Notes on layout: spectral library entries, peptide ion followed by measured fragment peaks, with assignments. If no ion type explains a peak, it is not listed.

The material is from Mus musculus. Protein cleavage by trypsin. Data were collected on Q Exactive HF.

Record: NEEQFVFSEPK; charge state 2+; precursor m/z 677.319
101.071	572	immonium Q
102.055	373	immonium E
120.081	541	immonium F
129.102	590	y1-H2O
130.086	150	y1-NH3
147.113	576	y1
216.098	952	a2
226.082	426	b2-H2O
226.154	134	y2-H2O
244.093	791	b2
244.165	999	y2
355.196	97	y3-H2O
373.135	333	b3
460.238	328	y4
607.309	631	y5
706.375	390	y6
853.441	472	y7
981.503	151	y8
1110.541	523	y9
Posterior probability: 99%